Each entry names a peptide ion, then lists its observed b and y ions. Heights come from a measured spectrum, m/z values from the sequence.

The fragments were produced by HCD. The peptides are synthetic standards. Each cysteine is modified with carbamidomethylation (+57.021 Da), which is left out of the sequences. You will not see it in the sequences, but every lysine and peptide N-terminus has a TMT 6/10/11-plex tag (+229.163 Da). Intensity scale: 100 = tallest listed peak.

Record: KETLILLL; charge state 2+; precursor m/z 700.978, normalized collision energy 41
245.186  5 <y(2)>
465.805  100 <b(4)^2>
522.347  63 <b(5)^2>
578.889  14 <b(6)^2>
587.428  3 <b(1)>
716.471  3 <b(2)>
817.518  7 <b(3)>
930.602  11 <b(4)>
1043.687  6 <b(5)>
1156.771  1 <b(6)>

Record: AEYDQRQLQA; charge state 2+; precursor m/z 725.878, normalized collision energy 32
301.207  6 <b(1)>
430.250  12 <b(2)>
496.754  12 <b(6)^2>
593.313  6 <b(3)>
681.354  19 <b(9)^2>
708.340  100 <b(4)>
743.416  94 <y(6)>
836.399  6 <b(5)>
1021.506  12 <y(8)>
1150.549  6 <y(9)>

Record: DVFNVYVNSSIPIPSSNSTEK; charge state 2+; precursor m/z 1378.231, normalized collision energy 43
345.197  67 <b(1)>
376.276  28 <y(1)>
444.266  42 <b(2)>
505.318  14 <y(2)>
591.334  35 <b(3)>
606.366  11 <y(3)>
693.398  9 <y(4)>
705.377  100 <b(4)>
804.445  51 <b(5)>
807.441  6 <y(5)>
894.473  6 <y(6)>
967.509  30 <b(6)>
981.505  4 <y(7)>
1066.577  10 <b(7)>
1078.558  41 <y(8)>
1180.620  5 <b(8)>
1191.642  2 <y(9)>
1267.652  3 <b(9)>
1288.695  10 <y(10)>
1354.684  2 <b(10)>

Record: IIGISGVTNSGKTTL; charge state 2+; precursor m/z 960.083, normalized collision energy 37
343.254  100 <b(1)>
456.338  42 <b(2)>
513.360  53 <b(3)>
626.444  28 <b(4)>
691.455  6 <y(4)>
713.476  14 <b(5)>
748.477  15 <y(5)>
770.497  15 <b(6)>
793.488  16 <b(12)^2>
835.509  15 <y(6)>
844.011  11 <b(13)^2>
869.566  13 <b(7)>
894.535  6 <b(14)^2>
949.552  12 <y(7)>
970.613  6 <b(8)>
1050.599  21 <y(8)>
1084.656  6 <b(9)>
1149.668  4 <y(9)>
1171.688  4 <b(10)>
1206.689  14 <y(10)>
1228.710  2 <b(11)>
1293.721  24 <y(11)>
1406.805  5 <y(12)>
1463.827  18 <y(13)>
1576.911  14 <y(14)>

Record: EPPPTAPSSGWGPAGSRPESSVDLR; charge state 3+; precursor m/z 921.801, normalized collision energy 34
175.119  9 <y(1)>
288.203  100 <y(2)>
359.213  50 <b(1)>
456.266  10 <b(2)>
676.362  4 <y(6)>
714.365  2 <y(14)^2>
751.419  1 <b(5)>
822.456  5 <b(6)>
835.916  1 <y(16)^2>
902.458  5 <y(8)>
931.473  1 <b(17)^2>
971.474  10 <y(19)^2>
1006.993  3 <y(20)^2>
1057.517  2 <y(21)^2>
1106.043  11 <y(22)^2>
1154.569  8 <y(23)^2>
1203.096  30 <y(24)^2>
1238.601  14 <b(23)^2>
1295.143  1 <b(24)^2>

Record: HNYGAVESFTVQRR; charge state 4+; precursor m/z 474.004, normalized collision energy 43
175.119  51 <y(1)>
184.118  22 <b(1)^2>
241.140  40 <b(2)^2>
279.677  3 <y(4)^2>
322.671  8 <b(3)^2>
330.201  4 <y(5)^2>
331.220  3 <y(2)>
351.182  29 <b(4)^2>
367.229  100 <b(1)>
386.701  6 <b(5)^2>
403.735  6 <y(6)^2>
447.251  31 <y(7)^2>
459.279  4 <y(3)>
481.272  56 <b(2)>
511.773  27 <y(8)^2>
558.347  3 <y(4)>
561.307  13 <y(9)^2>
596.825  9 <y(10)^2>
625.336  19 <y(11)^2>
644.335  5 <b(3)>
659.395  3 <y(5)>
701.357  9 <b(4)>
706.868  1 <y(12)^2>
772.394  5 <b(5)>
806.463  2 <y(6)>
893.495  3 <y(7)>
1022.538  2 <y(8)>

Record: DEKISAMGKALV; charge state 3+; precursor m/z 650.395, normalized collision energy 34
231.170  16 <y(2)>
345.197  100 <b(1)>
416.252  77 <b(3)^2>
424.267  5 <y(6)^2>
472.794  84 <b(4)^2>
474.240  39 <b(2)>
516.310  95 <b(5)^2>
551.829  98 <b(6)^2>
645.860  20 <b(8)^2>
659.465  11 <y(4)>
716.487  50 <y(5)>
738.473  27 <y(10)^2>
802.994  50 <y(11)^2>
824.489  14 <b(9)^2>
831.498  7 <b(3)>
847.527  48 <y(6)>
860.008  9 <b(10)^2>
918.564  20 <y(7)>
944.582  9 <b(4)>
1005.596  39 <y(8)>
1031.614  5 <b(5)>
1102.651  5 <b(6)>
1118.681  9 <y(9)>
1233.691  2 <b(7)>

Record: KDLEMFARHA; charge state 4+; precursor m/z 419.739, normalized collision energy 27
227.114  3 <y(2)>
227.630  2 <y(4)^2>
294.218  2 <b(1)^2>
301.164  8 <y(5)^2>
351.731  26 <b(2)^2>
366.684  6 <y(6)^2>
383.215  6 <y(3)>
408.273  33 <b(3)^2>
454.252  31 <y(4)>
472.794  100 <b(4)^2>
483.948  13 <b(8)^3>
529.634  14 <b(9)^3>
538.315  37 <b(5)^2>
601.320  29 <y(5)>
611.849  4 <b(6)^2>
647.367  1 <b(7)^2>
725.418  3 <b(8)^2>
732.361  8 <y(6)>
861.404  1 <y(7)>

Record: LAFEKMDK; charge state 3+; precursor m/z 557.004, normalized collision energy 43
343.254  65 <b(1)>
376.276  100 <y(1)>
414.291  45 <b(2)>
490.304  16 <y(4)^2>
491.303  20 <y(2)>
524.334  7 <b(5)^2>
554.825  6 <y(5)^2>
561.360  17 <b(3)>
589.854  3 <b(6)^2>
622.343  22 <y(3)>
628.360  10 <y(6)^2>
647.367  17 <b(7)^2>
663.878  20 <y(7)^2>
690.402  17 <b(4)>
1108.644  1 <y(5)>
1326.749  1 <y(7)>

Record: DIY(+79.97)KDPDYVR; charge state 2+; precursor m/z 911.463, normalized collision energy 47
175.119  85 <y(1)>
274.187  11 <y(2)>
345.197  75 <b(1)>
437.251  100 <y(3)>
458.281  20 <b(2)>
552.278  4 <y(4)>
587.302  3 <b(5)^2>
649.330  84 <y(5)>
693.341  1 <b(7)^2>
701.311  5 <b(3)>
1173.596  1 <b(5)>

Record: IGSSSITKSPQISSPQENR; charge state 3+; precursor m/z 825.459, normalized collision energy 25
175.119  15 <y(1)>
289.162  52 <y(2)>
343.254  29 <b(1)>
400.276  6 <b(2)>
578.291  7 <y(10)^2>
616.884  44 <b(8)^2>
643.316  15 <y(5)>
660.400  100 <b(9)^2>
730.348  14 <y(6)>
772.956  30 <b(11)^2>
774.456  14 <b(6)>
800.436  16 <y(12)^2>
817.380  29 <y(7)>
829.498  44 <b(12)^2>
850.960  13 <y(13)^2>
873.014  25 <b(13)^2>
907.502  12 <y(14)^2>
916.530  43 <b(14)^2>
930.464  15 <y(8)>
951.018  9 <y(15)^2>
1029.086  9 <b(16)^2>
1066.561  70 <y(18)^2>
1093.607  88 <b(17)^2>
1150.629  36 <b(18)^2>
1155.575  52 <y(10)>
1242.607  20 <y(11)>

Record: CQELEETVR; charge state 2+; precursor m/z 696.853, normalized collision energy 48
175.119  100 <y(1)>
274.187  15 <y(2)>
375.235  23 <y(3)>
390.201  45 <b(1)>
504.278  13 <y(4)>
518.259  34 <b(2)>
633.320  4 <y(5)>
647.302  67 <b(3)>
746.404  7 <y(6)>
760.386  21 <b(4)>
875.447  2 <y(7)>
889.429  17 <b(5)>
1003.505  1 <y(8)>
1018.471  4 <b(6)>

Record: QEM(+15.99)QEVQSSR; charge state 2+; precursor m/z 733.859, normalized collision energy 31
175.119  40 <y(1)>
358.229  80 <b(1)>
477.242  20 <y(4)>
487.271  80 <b(2)>
576.310  100 <y(5)>
833.411  20 <y(7)>
891.408  60 <b(5)>
990.476  60 <b(6)>
1109.489  40 <y(9)>
1118.535  40 <b(7)>